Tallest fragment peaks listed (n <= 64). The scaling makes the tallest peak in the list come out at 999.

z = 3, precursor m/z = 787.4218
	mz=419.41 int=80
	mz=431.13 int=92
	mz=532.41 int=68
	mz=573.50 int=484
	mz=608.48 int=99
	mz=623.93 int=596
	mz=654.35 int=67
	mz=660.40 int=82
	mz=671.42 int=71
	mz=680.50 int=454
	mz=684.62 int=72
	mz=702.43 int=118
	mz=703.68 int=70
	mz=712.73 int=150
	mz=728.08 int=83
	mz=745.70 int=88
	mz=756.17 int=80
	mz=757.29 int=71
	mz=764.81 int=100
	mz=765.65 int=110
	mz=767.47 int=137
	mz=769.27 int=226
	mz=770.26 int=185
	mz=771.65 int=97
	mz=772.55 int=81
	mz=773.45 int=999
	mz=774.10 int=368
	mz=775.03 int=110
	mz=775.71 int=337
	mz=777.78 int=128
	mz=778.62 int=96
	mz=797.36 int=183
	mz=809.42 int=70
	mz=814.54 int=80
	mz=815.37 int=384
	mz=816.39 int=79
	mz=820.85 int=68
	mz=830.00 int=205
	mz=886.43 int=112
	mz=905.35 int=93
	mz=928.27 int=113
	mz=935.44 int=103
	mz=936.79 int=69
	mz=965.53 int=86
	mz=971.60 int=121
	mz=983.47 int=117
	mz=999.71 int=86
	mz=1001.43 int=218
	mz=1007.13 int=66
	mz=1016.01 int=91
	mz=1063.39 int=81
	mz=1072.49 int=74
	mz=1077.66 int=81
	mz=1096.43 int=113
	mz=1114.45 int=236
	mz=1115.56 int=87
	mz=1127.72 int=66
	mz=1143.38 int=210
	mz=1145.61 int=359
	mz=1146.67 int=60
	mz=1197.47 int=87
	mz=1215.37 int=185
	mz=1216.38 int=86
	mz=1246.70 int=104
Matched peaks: 532.41 y(4)+, 660.40 y(5)+, 935.44 y(7)+, 1145.61 y(9)+, 573.50 y(9)++, 1246.70 y(10)+, 623.93 y(10)++, 680.50 y(11)++, 773.45 y(12)++, 830.00 y(13)++, 886.43 y(14)++, 936.79 y(15)++, 1016.01 y(17)++, 1072.49 y(18)++, 702.43 b(7)+, 815.37 b(8)+, 1001.43 b(9)+, 1114.45 b(10)+, 608.48 b(11)++, 971.60 b(17)++, 671.42 y(11)-H2O++, 820.85 y(13)-H2O++, 1007.13 y(17)-H2O++, 797.36 b(8)-H2O+, 983.47 b(9)-H2O+, 816.39 b(8)+ M+1, 1115.56 b(10)+ M+1, 1146.67 y(9)+ M+1
ID: TDLSATLLWLTPIFQQLEDR - secure
PTMs: none
Molecular formula: C108H170N26O33
Precursor mass error: +0.5 ppm
Backbone bonds with an ion: 13 of 19
Order not shown by the fragments: T1-D2, S4-A5, P12-I13, F14-Q15, E18-R20

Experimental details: Species listed for the study: Bathymodiolus thermophilus and Bathymodiolus azoricus. Recorded for this sample: material: gill tissue. The peptides come from proteins digested with trypsin. The fragment scans are low resolution (about ±0.5 m/z).